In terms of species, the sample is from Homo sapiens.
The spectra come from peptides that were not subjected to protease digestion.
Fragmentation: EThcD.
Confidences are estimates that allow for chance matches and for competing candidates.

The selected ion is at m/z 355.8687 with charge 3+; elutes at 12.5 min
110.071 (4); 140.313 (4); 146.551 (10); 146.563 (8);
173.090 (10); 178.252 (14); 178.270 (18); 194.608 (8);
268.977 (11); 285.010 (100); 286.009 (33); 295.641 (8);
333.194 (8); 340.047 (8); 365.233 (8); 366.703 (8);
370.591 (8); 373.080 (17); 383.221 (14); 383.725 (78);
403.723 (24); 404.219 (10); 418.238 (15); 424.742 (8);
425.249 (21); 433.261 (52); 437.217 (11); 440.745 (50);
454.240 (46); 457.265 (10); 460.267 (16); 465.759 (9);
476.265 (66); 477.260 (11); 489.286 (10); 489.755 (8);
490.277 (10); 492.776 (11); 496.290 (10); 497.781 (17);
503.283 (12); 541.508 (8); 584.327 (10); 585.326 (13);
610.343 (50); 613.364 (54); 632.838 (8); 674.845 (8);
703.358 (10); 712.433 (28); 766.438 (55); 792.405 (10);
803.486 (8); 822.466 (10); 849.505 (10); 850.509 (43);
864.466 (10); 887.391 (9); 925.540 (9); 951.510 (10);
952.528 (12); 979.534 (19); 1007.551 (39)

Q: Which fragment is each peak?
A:
mz,ion
110.071,immonium H
173.090,a2
366.703,b6-NH3²⁺
383.725,c6²⁺
424.742,y7-NH3²⁺
425.249,z7²⁺
433.261,y7²⁺
437.217,b4
440.745,c7²⁺
454.240,c4
457.265,z4
476.265,c8²⁺
497.781,y8²⁺
610.343,c5
613.364,z5
712.433,z6
766.438,c6

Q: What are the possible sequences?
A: AEHVRRNAL (prob. 0.99)

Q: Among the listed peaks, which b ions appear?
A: b4.

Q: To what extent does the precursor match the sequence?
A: With a calculated m/z of 355.8686, the error comes to +0.3 ppm.

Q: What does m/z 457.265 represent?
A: m/z 457.265 = z4; the last 4 residues (RNAL), charge 1+.

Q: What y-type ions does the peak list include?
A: y7 and y8.